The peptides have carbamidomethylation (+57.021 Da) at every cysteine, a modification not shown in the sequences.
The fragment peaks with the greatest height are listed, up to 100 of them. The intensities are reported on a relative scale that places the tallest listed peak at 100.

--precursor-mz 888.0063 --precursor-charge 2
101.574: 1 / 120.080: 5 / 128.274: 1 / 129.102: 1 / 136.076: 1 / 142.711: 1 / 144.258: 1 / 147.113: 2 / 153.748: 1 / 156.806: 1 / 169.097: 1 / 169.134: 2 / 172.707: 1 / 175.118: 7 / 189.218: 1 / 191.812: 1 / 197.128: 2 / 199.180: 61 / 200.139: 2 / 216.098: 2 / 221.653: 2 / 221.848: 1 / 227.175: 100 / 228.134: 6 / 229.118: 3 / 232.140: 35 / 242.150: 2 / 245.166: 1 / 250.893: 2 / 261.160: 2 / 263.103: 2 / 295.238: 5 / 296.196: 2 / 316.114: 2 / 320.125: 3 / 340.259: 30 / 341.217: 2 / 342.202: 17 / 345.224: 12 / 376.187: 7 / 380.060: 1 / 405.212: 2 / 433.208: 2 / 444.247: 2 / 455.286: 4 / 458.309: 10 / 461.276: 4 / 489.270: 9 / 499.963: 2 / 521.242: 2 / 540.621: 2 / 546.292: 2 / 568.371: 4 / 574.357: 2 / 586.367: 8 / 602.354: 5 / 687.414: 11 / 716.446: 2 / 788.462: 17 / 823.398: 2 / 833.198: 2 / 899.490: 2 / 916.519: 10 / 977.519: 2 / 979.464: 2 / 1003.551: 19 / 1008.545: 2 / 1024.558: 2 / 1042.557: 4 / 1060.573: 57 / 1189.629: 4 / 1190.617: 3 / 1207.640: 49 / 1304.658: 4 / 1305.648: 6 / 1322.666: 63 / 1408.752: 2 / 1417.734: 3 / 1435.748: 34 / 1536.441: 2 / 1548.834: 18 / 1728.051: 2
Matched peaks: y_1 at 175.118 | y_2 at 232.140 | y_3 at 345.224 | y_4 at 458.309 | y_5 at 586.367 | y_6 at 687.414 | y_7 at 788.462 | y_8 at 916.519 | y_9 at 1003.551 | y_10 at 1060.573 | y_11 at 1207.640 | y_12 at 1322.666 | y_13 at 1435.748 | y_14 at 1548.834 | b_2 at 227.175 | b_3 at 340.259 | b_5 at 568.371 | y_8-NH3 at 899.490 | y_10-H2O at 1042.557 | y_11-NH3 at 1190.617 | y_12-H2O at 1304.658 | y_12-NH3 at 1305.648 | y_13-H2O at 1417.734 | a_2 at 199.180 | int(SQ) at 216.098 | int(LD) at 229.118 | int(QL) at 242.150 | int(DF) at 263.103 | int(DFG) at 320.125 | int(ILD) at 342.202 | int(LDF) at 376.187 | int(LDFG) at 433.208 | int(TTQL) at 444.247 | int(IILD) at 455.286 | int(ILDF) at 489.270 | imm. F at 120.080
Best candidate: IIILDFGSQTTQLIGR
Confidence in the match: high
Also possible: none
Modifications: none; Error: -0.5 ppm; Matched intensity: 88%; Backbone bonds with an ion: 14 of 15; Protein: GMP synthase [glutamine-hydrolyzing] (guaA, A0A2D3LLC2); Residues: 4-19; Species: Prevotella intermedia; Measured neutral mass: 1773.998 Da; Residues whose order the peaks leave open: none

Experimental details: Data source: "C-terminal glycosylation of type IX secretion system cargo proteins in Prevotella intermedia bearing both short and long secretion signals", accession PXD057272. The sample material stems from Prevotella intermedia ATCC 25611 = DSM 20706. The study characterises C-terminal glycosylation and signal cleavage of type IX secretion system cargo proteins in Prevotella intermedia, which carry short or long C-terminal signal domains. Membrane and outer membrane vesicle fractions were partially deglycosylated, separated by SDS-PAGE into gel segments and analysed by LC-MS/MS; culture fluid proteins below 10 kDa were analysed to locate cleavage sites. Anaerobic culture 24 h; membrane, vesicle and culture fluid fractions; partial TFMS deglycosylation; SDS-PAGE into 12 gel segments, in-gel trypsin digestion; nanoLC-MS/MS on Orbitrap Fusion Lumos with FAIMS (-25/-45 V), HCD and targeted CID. Experimental condition: strain: ATCC 25611; medium: brain-heart infusion and tryptic soy broth with hemin, vitamin K and cysteine; time: 24 h growth. Proteolytic enzyme: trypsin. The experiment used Orbitrap Fusion Lumos as its mass spectrometer.